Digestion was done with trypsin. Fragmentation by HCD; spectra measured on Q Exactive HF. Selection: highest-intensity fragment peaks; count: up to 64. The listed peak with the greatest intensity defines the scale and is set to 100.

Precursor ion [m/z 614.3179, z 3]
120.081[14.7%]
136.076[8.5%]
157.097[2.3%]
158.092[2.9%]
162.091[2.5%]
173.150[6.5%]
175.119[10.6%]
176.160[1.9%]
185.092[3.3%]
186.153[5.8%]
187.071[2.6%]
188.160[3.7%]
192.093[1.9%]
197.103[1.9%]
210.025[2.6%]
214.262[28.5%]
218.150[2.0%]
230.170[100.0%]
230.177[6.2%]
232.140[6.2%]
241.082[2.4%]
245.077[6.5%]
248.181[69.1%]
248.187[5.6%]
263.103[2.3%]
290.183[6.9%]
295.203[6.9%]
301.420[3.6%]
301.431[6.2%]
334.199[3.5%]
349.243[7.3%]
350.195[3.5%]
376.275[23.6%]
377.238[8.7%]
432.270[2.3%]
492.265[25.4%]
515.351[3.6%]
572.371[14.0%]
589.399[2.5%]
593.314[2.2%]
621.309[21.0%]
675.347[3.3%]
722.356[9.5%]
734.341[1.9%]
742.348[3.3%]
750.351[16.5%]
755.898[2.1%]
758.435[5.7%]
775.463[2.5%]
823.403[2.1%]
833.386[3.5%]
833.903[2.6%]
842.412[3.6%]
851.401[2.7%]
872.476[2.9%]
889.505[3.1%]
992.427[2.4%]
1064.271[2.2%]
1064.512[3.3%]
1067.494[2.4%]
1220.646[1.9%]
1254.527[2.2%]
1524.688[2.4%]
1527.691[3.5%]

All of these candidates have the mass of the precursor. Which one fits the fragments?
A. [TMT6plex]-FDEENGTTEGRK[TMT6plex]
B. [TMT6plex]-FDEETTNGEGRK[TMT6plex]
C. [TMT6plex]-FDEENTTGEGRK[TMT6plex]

[TMT6plex]-FDEETTNGEGRK[TMT6plex], option B. Matches among the b and y ions: 9 for A, 12 for B and 10 for C.

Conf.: very strong, 99%
Matched peaks: 120.081 immonium F, 230.170 whole tag, 295.203 y3++, 349.243 a1, 376.275 y1, 377.238 b1, 492.265 b2, 515.351 y2-NH3, 572.371 y3-NH3, 589.399 y3, 593.314 a3, 621.309 b3, 675.347 y10++, 722.356 a4, 750.351 b4, 758.435 y5-NH3, 775.463 y5, 823.403 a5, 833.386 b5-H2O, 851.401 b5, 872.476 y6-NH3, 889.505 y6, 1220.646 y9